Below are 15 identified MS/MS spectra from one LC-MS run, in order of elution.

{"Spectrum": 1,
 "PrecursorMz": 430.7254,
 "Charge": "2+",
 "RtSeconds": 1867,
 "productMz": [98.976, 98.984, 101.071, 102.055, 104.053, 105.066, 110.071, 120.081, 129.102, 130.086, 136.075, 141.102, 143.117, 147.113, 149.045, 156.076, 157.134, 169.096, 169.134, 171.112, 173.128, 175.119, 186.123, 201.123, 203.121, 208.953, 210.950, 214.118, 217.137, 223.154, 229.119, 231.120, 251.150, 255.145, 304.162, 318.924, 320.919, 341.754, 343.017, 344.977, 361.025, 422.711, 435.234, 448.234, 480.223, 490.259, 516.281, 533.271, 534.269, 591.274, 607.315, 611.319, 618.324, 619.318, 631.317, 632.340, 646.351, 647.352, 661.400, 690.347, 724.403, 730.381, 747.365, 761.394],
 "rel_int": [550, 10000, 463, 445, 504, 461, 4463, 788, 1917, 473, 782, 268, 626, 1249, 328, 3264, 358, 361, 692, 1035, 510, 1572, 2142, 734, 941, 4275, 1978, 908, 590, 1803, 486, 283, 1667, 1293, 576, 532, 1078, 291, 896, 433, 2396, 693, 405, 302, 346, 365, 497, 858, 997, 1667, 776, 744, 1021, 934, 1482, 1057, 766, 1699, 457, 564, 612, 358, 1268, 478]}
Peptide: LGVSAEER
Reliability: 90%
Other candidates: none in contention
Error: -4.3 ppm
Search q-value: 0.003
Order taken from the database: S4-E6
Marked peaks:
| m/z | ion |
|---|---|
| 591.274 | y5 |
| 175.119 | y1 |
| 747.365 | y7 |
| 171.112 | b2 |
| 143.117 | a2 |
| 304.162 | y2 |
| 690.347 | y6 |
| 102.055 | imm. E |

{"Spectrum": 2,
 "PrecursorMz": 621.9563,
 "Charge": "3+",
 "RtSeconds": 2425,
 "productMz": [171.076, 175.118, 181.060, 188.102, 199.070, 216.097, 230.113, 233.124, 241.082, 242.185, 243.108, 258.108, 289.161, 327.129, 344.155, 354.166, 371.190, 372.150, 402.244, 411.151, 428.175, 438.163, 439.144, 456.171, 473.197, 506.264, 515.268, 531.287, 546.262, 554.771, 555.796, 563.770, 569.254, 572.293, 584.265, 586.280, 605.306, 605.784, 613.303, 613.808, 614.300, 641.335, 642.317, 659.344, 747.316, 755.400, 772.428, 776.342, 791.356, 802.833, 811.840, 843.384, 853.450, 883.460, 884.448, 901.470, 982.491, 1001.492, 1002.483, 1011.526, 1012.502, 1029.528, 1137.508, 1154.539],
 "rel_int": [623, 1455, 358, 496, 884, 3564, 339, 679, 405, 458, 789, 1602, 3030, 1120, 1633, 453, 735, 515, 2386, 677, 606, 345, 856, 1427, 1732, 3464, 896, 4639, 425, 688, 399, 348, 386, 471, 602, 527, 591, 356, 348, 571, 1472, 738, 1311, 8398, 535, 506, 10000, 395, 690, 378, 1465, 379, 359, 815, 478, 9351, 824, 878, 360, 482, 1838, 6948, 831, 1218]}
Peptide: LKEMAEEEKDDLEER
Reliability: 90%
Other candidates: none in contention
Error: -5.2 ppm
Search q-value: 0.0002
Order taken from the database: M4-K9, D10-E14
Marked peaks:
| m/z | ion |
|---|---|
| 811.840 | y13^2 |
| 175.118 | y1 |
| 584.265 | y14^3 |
| 747.316 | y12^2 |
| 242.185 | b2 |
| 776.342 | y6 |
| 802.833 | y13-18^2 |

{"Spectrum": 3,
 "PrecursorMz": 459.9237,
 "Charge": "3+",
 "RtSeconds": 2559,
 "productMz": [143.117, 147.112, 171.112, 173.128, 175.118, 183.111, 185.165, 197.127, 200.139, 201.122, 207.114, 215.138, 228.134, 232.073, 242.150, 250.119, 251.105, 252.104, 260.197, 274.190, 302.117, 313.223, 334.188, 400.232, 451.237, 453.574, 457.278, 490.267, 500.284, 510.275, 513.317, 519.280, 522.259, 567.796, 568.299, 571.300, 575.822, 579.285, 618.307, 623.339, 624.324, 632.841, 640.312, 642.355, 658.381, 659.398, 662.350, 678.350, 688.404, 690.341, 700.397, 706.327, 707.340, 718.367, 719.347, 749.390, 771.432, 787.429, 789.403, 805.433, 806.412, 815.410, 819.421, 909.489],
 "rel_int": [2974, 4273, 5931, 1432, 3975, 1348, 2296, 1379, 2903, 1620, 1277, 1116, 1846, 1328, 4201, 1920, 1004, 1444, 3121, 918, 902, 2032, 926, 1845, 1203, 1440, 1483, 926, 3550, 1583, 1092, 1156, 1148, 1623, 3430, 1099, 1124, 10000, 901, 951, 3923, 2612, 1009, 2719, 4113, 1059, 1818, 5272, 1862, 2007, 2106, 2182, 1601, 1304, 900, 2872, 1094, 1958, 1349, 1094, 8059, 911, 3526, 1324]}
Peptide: INIQNHPTTALR
Reliability: 99%
Other candidates: none in contention
Error: -2.3 ppm
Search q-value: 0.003
Order taken from the database: N5-H6, P7-T9, A10-L11
Marked peaks:
| m/z | ion |
|---|---|
| 658.381 | y6 |
| 175.118 | y1 |
| 624.324 | y11-17^2 |
| 200.139 | a2 |
| 632.841 | y11^2 |
| 313.223 | a3 |
| 228.134 | b2 |
| 510.275 | b9^2 |
| 909.489 | y8 |
| 451.237 | b8-17^2 |
| 519.280 | y9^2 |
| 575.822 | y10^2 |

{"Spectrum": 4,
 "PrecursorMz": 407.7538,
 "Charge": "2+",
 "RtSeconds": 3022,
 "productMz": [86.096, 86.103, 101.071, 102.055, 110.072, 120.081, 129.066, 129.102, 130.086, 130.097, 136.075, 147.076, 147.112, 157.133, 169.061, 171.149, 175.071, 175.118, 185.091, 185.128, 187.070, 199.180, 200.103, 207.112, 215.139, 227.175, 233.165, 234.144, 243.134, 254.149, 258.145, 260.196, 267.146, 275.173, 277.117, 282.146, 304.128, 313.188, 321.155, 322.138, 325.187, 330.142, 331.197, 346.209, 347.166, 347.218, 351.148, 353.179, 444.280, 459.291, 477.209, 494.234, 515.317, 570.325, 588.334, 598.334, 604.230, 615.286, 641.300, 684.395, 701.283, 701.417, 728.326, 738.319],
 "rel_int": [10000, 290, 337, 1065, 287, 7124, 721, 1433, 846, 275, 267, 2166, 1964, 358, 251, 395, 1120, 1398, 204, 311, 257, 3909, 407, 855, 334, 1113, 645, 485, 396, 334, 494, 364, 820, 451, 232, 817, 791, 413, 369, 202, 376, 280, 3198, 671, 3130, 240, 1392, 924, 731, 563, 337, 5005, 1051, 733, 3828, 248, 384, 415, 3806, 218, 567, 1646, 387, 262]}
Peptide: LLELAQK
Reliability: 99%
Other candidates: none in contention
Error: -3.6 ppm
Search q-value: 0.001
Order taken from the database: none
Marked peaks:
| m/z | ion |
|---|---|
| 86.096 | imm. L/I |
| 199.180 | a2 |
| 588.334 | y5 |
| 147.112 | y1 |
| 701.417 | y6 |
| 129.102 | y1-18 |
| 227.175 | b2 |
| 102.055 | imm. E |
| 130.086 | y1-17 |
| 570.325 | y5-18 |
| 346.209 | y3 |
| 459.291 | y4 |
| 258.145 | y2-17 |
| 275.173 | y2 |
| 313.188 | LAQ internal |
| 101.071 | imm. Q |
| 684.395 | y6-17 |
Probably co-isolated: SSFFGDR [z=2] - b2 175.071, y1 175.118, b3 322.138, y3 347.166, y4 494.234, y5 641.300

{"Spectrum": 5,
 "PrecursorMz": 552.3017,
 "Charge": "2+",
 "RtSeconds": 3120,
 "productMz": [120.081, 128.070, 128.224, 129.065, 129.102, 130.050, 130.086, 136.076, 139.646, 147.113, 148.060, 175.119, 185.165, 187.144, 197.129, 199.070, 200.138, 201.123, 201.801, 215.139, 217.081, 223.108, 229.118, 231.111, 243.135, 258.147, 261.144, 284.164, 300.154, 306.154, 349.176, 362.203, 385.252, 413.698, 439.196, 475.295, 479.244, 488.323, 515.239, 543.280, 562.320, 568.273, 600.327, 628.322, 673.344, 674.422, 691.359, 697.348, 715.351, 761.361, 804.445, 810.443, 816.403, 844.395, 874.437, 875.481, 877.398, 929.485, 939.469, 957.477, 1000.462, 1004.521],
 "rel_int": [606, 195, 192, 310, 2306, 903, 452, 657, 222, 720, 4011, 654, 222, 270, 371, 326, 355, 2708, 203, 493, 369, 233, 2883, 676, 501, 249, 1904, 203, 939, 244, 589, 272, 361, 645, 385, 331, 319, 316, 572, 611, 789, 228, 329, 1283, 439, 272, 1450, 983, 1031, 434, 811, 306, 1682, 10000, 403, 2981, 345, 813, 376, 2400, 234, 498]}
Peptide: VEALESLQSK
Reliability: 99%
Other candidates: none in contention
Error: +1.7 ppm
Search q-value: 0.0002
Order taken from the database: S6-L7, Q8-S9
Marked peaks:
| m/z | ion |
|---|---|
| 875.481 | y8 |
| 229.118 | b2 |
| 201.123 | a2 |
| 957.477 | b9 |
| 129.102 | y1-18 |
| 691.359 | y6 |
| 300.154 | b3 |
| 804.445 | y7 |
| 562.320 | y5 |
| 147.113 | y1 |
| 1004.521 | y9 |
| 130.086 | y1-17 |
| 673.344 | y6-18 |
| 939.469 | b9-18 |
| 362.203 | y3 |
Probably co-isolated: RPC[Carbamidomethyl]TLSELE [z=2] - y1 148.060, y2 261.144, b4 515.239, b5 628.322, b6 715.351, b7 844.395

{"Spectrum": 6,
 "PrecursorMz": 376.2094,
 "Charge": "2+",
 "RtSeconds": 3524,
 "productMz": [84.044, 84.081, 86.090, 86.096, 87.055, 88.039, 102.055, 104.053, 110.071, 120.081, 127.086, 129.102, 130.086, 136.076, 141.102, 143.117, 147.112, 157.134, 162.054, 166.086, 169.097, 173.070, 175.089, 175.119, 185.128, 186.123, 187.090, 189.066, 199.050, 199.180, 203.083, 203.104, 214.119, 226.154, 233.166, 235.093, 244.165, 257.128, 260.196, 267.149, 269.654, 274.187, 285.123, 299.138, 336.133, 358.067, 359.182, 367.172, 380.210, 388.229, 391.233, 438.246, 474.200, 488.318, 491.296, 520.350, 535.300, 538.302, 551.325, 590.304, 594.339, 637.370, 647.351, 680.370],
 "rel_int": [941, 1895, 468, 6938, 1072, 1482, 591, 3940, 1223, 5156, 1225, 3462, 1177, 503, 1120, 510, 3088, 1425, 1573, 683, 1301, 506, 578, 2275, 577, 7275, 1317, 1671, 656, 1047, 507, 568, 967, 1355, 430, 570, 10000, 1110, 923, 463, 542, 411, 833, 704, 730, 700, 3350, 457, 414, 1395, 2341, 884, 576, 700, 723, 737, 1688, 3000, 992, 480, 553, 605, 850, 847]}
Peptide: AELGHPK
Reliability: 90%
Other candidates: none in contention
Error: +2.4 ppm
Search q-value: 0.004
Order taken from the database: G4-H5
Marked peaks:
| m/z | ion |
|---|---|
| 244.165 | y2 |
| 86.096 | imm. L/I |
| 129.102 | y1-18 |
| 147.112 | y1 |
| 84.081 | imm. K-17 |
| 226.154 | y2-18 |
| 110.071 | imm. H |
| 130.086 | y1-17 |
| 551.325 | y5 |
| 84.044 | imm. E-18 |
| 438.246 | y4 |
| 680.370 | y6 |
| 102.055 | imm. E |

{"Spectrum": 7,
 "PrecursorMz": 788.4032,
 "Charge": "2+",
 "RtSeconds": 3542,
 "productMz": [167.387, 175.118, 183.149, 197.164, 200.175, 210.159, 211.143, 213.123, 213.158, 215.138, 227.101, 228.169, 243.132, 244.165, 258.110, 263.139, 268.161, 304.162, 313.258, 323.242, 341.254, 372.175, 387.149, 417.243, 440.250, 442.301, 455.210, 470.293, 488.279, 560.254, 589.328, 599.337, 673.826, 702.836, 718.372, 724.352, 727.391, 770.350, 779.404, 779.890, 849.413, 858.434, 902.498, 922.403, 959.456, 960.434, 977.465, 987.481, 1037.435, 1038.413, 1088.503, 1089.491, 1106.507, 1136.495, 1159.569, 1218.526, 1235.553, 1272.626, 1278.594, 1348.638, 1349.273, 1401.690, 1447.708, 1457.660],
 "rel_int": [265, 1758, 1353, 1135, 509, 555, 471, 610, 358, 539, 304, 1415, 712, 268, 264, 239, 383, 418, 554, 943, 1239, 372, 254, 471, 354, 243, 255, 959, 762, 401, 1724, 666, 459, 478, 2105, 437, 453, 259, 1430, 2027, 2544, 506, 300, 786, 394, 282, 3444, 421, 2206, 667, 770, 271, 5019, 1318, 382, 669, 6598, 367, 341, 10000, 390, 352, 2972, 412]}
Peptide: KVIEEQMETALER
Reliability: 99%
Other candidates: none in contention
Error: -3.5 ppm
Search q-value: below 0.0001
Order taken from the database: none
Marked peaks:
| m/z | ion |
|---|---|
| 1348.638 | y11 |
| 1235.553 | y10 |
| 1106.507 | y9 |
| 977.465 | y8 |
| 1447.708 | y12 |
| 849.413 | y7 |
| 718.372 | y6 |
| 779.890 | prec-17^2 |
| 175.118 | y1 |
| 589.328 | y5 |
| 779.404 | prec-18^2 |
| 228.169 | b2 |
| 341.254 | b3 |
| 470.293 | b4 |
| 323.242 | b3-18 |
| 1088.503 | y9-18 |
| 488.279 | y4 |
| 243.132 | IE internal |
| 1218.526 | y10-17 |
| 599.337 | b5 |
| 210.159 | b2-18 |
| 313.258 | a3 |
| 215.138 | IE-28 internal |
| 200.175 | a2 |
| 858.434 | b7 |
| 211.143 | b2-17 |
| 417.243 | y3 |
| 727.391 | b6 |
| 724.352 | y12^2 |
| 987.481 | b8 |
| 304.162 | y2 |
| 959.456 | y8-18 |
| 1159.569 | b10 |
| 372.175 | IEE internal |
| 1272.626 | b11 |
| 213.158 | VI internal |
| 1401.690 | b12 |
| 960.434 | y8-17 |
| 1089.491 | y9-17 |
| 387.149 | EEQ internal |
| 442.301 | a4 |

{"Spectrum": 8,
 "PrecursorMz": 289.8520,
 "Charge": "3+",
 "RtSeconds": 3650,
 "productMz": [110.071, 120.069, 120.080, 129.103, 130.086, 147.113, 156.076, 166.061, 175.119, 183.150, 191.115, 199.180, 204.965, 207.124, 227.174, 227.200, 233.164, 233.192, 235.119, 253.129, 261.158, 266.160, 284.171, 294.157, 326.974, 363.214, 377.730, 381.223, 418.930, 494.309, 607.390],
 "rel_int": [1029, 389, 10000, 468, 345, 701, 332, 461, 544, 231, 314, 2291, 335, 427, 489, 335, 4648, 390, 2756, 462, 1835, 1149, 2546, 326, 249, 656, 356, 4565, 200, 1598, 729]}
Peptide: LFLLPHK
Reliability: 99%
Other candidates: none in contention
Error: -4.2 ppm
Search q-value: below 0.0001
Order taken from the database: none
Marked peaks:
| m/z | ion |
|---|---|
| 120.080 | imm. F |
| 233.164 | a2 |
| 381.223 | y3 |
| 235.119 | PH internal |
| 284.171 | y2 |
| 199.180 | LL-28 internal |
| 261.158 | b2 |
| 494.309 | y4 |
| 266.160 | y2-18 |
| 110.071 | imm. H |
| 607.390 | y5 |
| 147.113 | y1 |
| 363.214 | y3-18 |
| 227.174 | LL internal |
| 129.103 | y1-18 |
| 207.124 | PH-28 internal |
| 377.730 | y6^2 |
| 130.086 | y1-17 |
| 191.115 | y3^2 |

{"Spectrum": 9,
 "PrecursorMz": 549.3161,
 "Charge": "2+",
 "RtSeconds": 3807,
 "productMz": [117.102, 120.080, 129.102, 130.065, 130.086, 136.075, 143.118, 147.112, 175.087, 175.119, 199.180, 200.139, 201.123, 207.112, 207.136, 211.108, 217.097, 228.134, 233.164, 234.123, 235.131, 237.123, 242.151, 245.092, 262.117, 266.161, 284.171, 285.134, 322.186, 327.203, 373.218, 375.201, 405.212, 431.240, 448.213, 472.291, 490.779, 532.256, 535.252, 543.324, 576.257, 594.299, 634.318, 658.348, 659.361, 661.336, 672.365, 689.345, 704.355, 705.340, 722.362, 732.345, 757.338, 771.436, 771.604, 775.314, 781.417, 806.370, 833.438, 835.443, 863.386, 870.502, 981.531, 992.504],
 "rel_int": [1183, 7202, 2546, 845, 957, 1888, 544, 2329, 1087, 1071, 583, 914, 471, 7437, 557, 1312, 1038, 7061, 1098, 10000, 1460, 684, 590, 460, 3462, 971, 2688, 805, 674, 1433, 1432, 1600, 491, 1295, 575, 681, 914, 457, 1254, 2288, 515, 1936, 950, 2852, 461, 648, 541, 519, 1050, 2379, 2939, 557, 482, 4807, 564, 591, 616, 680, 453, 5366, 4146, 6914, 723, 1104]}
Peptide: VQVLDAVPTR
Reliability: 99%
Other candidates: none in contention
Error: -5.8 ppm
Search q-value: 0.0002
Order taken from the database: V1-Q2, P8-T9
Marked peaks:
| m/z | ion |
|---|---|
| 228.134 | b2 |
| 870.502 | y8 |
| 771.436 | y7 |
| 658.348 | y6 |
| 543.324 | y5 |
| 327.203 | b3 |
| 373.218 | y3 |
| 211.108 | b2-17 |
| 175.119 | y1 |
| 200.139 | a2 |
| 490.779 | y9-18^2 |
| 981.531 | y9-17 |
| 472.291 | y4 |
Probably co-isolated: NFIQYFHK [z=2] - y1 147.112, b2 262.117, y2 284.171, b3 375.201, y3 431.240, y4 594.299, y5 722.362, y6 835.443

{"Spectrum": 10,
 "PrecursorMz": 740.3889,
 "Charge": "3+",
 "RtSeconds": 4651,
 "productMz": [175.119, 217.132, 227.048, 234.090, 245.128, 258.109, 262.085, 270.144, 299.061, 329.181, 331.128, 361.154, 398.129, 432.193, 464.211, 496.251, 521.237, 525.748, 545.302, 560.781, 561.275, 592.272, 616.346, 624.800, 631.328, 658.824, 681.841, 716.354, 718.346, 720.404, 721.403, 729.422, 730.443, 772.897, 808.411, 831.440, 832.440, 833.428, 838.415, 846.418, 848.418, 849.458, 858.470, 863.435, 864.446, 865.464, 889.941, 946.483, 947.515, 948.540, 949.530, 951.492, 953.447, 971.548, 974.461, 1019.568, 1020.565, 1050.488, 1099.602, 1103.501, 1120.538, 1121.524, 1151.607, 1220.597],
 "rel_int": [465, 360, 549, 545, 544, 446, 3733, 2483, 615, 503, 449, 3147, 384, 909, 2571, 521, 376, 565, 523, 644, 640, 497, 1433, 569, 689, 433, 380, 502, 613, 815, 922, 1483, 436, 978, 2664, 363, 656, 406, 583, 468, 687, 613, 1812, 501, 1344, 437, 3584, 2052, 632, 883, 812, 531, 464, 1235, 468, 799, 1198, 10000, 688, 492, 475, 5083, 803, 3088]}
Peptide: QLQHIDQQEQLELAQELR
Reliability: 90%
Other candidates: none in contention
Error: +4.8 ppm
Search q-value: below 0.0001
Order taken from the database: Q1-Q7, Q15-L17
Marked peaks:
| m/z | ion |
|---|---|
| 858.470 | y7 |
| 729.422 | y6 |
| 616.346 | y5 |
| 971.548 | y8 |
| 1099.602 | y9 |
| 848.418 | y14-17^2 |
| 718.346 | b6-17 |
| 624.800 | b10^2 |
| 245.128 | b4-18^2 |
| 545.302 | y4 |
| 496.251 | b8^2 |
| 863.435 | b7 |
| 1103.501 | b9-17 |
| 1120.538 | b9 |
| 974.461 | b8-17 |
| 846.418 | b7-17 |
| 175.119 | y1 |
Probably co-isolated: TC[Carbamidomethyl]VAPDVFAENMK [z=2] - b2 262.085, b3 361.154, b4 432.193, y4 521.237, y5 592.272, y7 838.415, y9 1050.488, y10 1121.524, y11 1220.597

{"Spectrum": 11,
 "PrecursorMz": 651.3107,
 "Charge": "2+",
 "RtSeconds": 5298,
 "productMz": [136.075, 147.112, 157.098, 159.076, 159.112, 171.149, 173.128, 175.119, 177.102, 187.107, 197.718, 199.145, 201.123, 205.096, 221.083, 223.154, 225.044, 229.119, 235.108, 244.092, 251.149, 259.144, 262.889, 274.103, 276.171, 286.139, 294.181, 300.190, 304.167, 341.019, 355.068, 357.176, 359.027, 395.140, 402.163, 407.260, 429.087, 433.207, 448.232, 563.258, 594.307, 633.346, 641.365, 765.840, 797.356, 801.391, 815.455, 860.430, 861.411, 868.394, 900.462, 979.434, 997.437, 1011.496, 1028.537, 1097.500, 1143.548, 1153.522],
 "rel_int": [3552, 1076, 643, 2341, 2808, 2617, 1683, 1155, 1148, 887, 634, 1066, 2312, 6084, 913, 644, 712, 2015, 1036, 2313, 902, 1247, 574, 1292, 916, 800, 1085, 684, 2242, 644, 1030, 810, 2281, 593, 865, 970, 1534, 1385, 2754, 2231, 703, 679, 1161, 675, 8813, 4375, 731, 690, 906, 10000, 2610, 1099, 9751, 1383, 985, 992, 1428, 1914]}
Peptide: SADQVC[Carbamidomethyl]SFLFK
Reliability: 99%
Other candidates: none in contention
Error: -4.1 ppm
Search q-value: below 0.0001
Order taken from the database: S1-A2, S7-F8
Marked peaks:
| m/z | ion |
|---|---|
| 801.391 | y6 |
| 900.462 | y7 |
| 159.076 | b2 |
| 1143.548 | y9 |
| 1011.496 | y8-17 |
| 274.103 | b3 |
| 641.365 | y5 |
| 294.181 | y2 |
| 147.112 | y1 |
| 407.260 | y3 |
| 276.171 | y2-18 |
| 402.163 | b4 |
Probably co-isolated: FGVEAFSDC[Carbamidomethyl]LR [z=2] - y1 175.119, b2 205.096, b3 304.167, b4 433.207, y3 448.232, y4 563.258, y6 797.356, y7 868.394, y8 997.437, y10 1153.522

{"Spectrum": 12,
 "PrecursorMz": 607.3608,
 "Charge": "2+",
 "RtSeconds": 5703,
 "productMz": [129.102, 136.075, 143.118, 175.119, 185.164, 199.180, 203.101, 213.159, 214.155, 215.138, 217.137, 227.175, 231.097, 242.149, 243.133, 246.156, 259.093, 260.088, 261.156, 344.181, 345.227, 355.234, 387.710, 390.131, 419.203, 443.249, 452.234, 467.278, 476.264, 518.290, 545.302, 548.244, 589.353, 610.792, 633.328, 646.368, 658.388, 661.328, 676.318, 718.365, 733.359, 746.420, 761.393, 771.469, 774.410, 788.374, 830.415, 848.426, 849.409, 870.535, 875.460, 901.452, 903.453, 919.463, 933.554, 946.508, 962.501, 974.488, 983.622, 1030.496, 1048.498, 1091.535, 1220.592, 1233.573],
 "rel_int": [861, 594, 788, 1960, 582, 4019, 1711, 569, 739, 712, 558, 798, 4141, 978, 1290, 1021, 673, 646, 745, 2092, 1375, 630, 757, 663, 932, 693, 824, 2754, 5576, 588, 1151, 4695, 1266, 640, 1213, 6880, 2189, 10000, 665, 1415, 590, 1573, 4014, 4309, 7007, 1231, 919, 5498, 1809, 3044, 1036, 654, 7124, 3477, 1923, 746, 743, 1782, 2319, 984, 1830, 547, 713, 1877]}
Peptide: TELVLLEQIR
Reliability: 99%
Other candidates: none in contention
Error: -0.6 ppm
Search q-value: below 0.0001
Order taken from the database: T1-E2, E7-I9
Marked peaks:
| m/z | ion |
|---|---|
| 771.469 | y6 |
| 231.097 | b2 |
| 870.535 | y7 |
| 983.622 | y8 |
| 658.388 | y5 |
| 344.181 | b3 |
| 175.119 | y1 |
| 203.101 | a2 |
| 545.302 | y4 |
| 443.249 | b4 |
Probably co-isolated: RFDEILEASDGIMVAR [z=3] - y2 246.156, b3 419.203, y4 476.264, b4 548.244, y6 646.368, b5 661.328, y7 761.393, b6 774.410, y8 848.426, b7 903.453, y9 919.463, b8 974.488, b11 1233.573

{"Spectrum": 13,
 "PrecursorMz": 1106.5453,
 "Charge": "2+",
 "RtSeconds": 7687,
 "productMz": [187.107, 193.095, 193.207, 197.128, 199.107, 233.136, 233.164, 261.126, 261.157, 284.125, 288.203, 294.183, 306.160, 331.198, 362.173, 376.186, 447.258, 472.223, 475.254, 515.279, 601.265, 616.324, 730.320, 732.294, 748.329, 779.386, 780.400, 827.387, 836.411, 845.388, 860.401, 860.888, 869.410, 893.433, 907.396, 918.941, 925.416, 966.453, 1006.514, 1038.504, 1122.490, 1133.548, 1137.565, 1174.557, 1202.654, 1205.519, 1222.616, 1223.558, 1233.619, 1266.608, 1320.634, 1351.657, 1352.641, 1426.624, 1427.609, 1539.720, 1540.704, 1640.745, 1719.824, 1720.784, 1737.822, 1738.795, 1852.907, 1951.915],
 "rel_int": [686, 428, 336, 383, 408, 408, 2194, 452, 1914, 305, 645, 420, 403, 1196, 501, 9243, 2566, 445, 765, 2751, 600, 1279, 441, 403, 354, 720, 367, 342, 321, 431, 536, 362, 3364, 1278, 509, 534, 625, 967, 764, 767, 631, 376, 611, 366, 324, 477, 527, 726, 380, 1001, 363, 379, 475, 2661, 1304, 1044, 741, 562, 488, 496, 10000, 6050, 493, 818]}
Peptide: FIDVPTLC[Carbamidomethyl]EMLNYTPSPSK
Reliability: 90%
Other candidates: none in contention
Error: +7.6 ppm
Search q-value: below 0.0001
Order taken from the database: F1-I2, P15-S16, P17-K19
Marked peaks:
| m/z | ion |
|---|---|
| 1737.822 | y15 |
| 376.186 | b3 |
| 869.410 | y15^2 |
| 515.279 | y5 |
| 1426.624 | y12 |
| 447.258 | a4 |
| 233.164 | a2 |
| 261.157 | b2 |
| 616.324 | y6 |
| 893.433 | y8 |
| 331.198 | y3 |
| 1539.720 | y13 |
| 1266.608 | y11 |
| 1951.915 | y17 |
| 475.254 | b4 |
| 1006.514 | y9 |
| 779.386 | y7 |
| 1137.565 | y10 |
| 601.265 | PTLC[Carbamidomethyl]E internal |
| 1640.745 | y14 |
| 860.401 | y15-18^2 |
| 918.941 | y16^2 |
| 1720.784 | y15-17 |
| 1719.824 | y15-18 |
| 472.223 | PTLC[Carbamidomethyl] internal |
| 199.107 | PT internal |
| 197.128 | VP internal |
| 860.888 | y15-17^2 |

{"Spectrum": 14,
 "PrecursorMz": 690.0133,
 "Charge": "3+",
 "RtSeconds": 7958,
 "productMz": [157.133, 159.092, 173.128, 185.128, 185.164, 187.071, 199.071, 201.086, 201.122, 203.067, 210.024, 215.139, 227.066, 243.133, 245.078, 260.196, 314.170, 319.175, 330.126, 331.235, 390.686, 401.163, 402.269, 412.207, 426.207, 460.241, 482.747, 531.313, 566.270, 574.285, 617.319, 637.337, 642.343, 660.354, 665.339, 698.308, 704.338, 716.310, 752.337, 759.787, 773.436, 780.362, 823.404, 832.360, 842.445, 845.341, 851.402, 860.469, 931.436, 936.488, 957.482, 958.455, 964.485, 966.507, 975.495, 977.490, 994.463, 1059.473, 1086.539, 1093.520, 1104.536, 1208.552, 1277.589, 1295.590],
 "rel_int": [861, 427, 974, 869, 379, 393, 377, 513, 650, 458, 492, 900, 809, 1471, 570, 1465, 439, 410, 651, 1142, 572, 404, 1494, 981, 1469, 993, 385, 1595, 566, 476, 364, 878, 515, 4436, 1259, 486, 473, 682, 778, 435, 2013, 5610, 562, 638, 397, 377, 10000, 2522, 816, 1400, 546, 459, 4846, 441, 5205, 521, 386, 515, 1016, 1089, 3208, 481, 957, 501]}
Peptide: FRDFVDALEDSLEEAALK
Reliability: 99%
Other candidates: none in contention
Error: +1.0 ppm
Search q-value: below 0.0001
Order taken from the database: F1-F4, L17-K18
Marked peaks:
| m/z | ion |
|---|---|
| 851.402 | b7 |
| 780.362 | b6 |
| 975.495 | y9 |
| 964.485 | b8 |
| 660.354 | y6 |
| 1104.536 | y10 |
| 860.469 | y8 |
| 773.436 | y7 |
| 531.313 | y5 |
| 402.269 | y4 |
| 243.133 | LE internal |
| 426.207 | b7^2 |
| 260.196 | y2 |
| 936.488 | a8 |
| 665.339 | b5 |
| 331.235 | y3 |
| 1093.520 | b9 |
| 173.128 | SL-28 internal |
| 215.139 | LE-28 internal |
| 185.128 | AL internal |
| 157.133 | AL-28 internal |
| 227.066 | ED-18 internal |
| 330.126 | EEA internal |
| 201.122 | SL internal |
| 390.686 | b6^2 |
| 245.078 | ED internal |
| 566.270 | b4 |
| 823.404 | a7 |
| 957.482 | y9-18 |
| 642.343 | y6-18 |
| 201.086 | EA internal |
| 1295.590 | b11 |
| 1208.552 | b10 |
| 203.067 | DS internal |
| 314.170 | ALE internal |
| 401.163 | EEAA internal |
| 187.071 | DA internal |
| 482.747 | b8^2 |

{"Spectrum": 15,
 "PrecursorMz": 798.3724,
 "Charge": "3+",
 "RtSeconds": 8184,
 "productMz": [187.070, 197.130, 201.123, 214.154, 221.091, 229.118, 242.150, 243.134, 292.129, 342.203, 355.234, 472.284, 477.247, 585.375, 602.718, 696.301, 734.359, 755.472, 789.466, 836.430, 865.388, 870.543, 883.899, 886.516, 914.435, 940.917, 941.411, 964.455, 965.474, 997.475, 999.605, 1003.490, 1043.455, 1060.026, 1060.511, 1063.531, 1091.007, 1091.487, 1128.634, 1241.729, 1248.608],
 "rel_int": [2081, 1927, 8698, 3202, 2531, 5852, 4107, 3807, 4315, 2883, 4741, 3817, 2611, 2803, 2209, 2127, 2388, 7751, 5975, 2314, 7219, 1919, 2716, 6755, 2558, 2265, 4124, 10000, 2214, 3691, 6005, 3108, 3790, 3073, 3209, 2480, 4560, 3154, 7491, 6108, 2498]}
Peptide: DLLEEDDMALANVVMQEAQMK
Reliability: 90%
Other candidates: none in contention
Error: -0.3 ppm
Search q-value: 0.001
Order taken from the database: D1-L2, E4-L10, A11-N12, Q16-E17, A18-K21
Marked peaks:
| m/z | ion |
|---|---|
| 964.455 | y8 |
| 201.123 | a2 |
| 865.388 | y7 |
| 229.118 | b2 |
| 342.203 | b3 |
| 477.247 | y4 |
| 1248.608 | y11 |
| 1063.531 | y9 |
| 734.359 | y6 |

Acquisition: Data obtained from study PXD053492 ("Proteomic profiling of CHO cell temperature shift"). The biological source of the sample is Cricetulus griseus. Experimental condition: strain: CHO-K1 (monoclonal antibody producing); material: cells; medium: SFM-II; treatment: temperature shift to 31 °C. Digestion protease: trypsin. Instrument used: Orbitrap Eclipse. Fragmentation used: HCD.